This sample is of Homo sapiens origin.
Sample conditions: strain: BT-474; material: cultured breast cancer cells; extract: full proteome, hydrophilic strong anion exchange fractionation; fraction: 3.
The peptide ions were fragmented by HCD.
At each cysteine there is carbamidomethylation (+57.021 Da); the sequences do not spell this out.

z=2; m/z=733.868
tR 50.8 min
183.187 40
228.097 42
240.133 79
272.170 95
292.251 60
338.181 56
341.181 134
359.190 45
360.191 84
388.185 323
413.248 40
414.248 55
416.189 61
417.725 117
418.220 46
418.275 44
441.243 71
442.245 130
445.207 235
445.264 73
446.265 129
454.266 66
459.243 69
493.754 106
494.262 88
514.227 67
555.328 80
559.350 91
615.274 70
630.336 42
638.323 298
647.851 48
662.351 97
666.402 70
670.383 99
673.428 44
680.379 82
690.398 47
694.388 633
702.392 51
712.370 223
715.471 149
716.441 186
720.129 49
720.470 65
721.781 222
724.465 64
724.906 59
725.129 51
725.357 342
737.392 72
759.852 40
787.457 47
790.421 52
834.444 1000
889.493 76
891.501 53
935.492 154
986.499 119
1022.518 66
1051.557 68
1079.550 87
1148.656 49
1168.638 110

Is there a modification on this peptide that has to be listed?
Yes. Reportable: cyclisation to pyroglutamate on the N-terminus.

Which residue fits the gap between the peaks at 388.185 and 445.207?
The gap comes to 57.022. The residue that fits is glycine (G), residue mass 57.021.

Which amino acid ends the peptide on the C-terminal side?
Arginine (R).

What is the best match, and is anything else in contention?
[Gln->pyro-Glu]-QYLGSTPVGSGVYR (99%)

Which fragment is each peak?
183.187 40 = unknown
228.097 42 = unknown
240.133 79 = unknown
272.170 95 = unknown
292.251 60 = unknown
338.181 56 = y2
341.181 134 = PVGS internal
359.190 45 = LGST internal
360.191 84 = a3
388.185 323 = b3
413.248 40 = unknown
414.248 55 = unknown
416.189 61 = unknown
417.725 117 = y8 2+
418.220 46 = unknown
418.275 44 = unknown
441.243 71 = unknown
442.245 130 = unknown
445.207 235 = b4
445.264 73 = unknown
446.265 129 = unknown
454.266 66 = unknown
459.243 69 = y9-H2O 2+
493.754 106 = unknown
494.262 88 = unknown
514.227 67 = b5-H2O
555.328 80 = unknown
559.350 91 = unknown
615.274 70 = b6-H2O
630.336 42 = unknown
638.323 298 = y6
647.851 48 = unknown
662.351 97 = unknown
666.402 70 = unknown
670.383 99 = unknown
673.428 44 = unknown
680.379 82 = unknown
690.398 47 = unknown
694.388 633 = unknown
702.392 51 = unknown
712.370 223 = unknown
715.471 149 = unknown
716.441 186 = unknown
720.129 49 = unknown
720.470 65 = unknown
721.781 222 = unknown
724.465 64 = unknown
724.906 59 = unknown
725.129 51 = unknown
725.357 342 = prec-NH3 2+
737.392 72 = y7
759.852 40 = unknown
787.457 47 = unknown
790.421 52 = unknown
834.444 1000 = y8
889.493 76 = unknown
891.501 53 = unknown
935.492 154 = y9
986.499 119 = unknown
1022.518 66 = y10
1051.557 68 = unknown
1079.550 87 = y11
1148.656 49 = unknown
1168.638 110 = unknown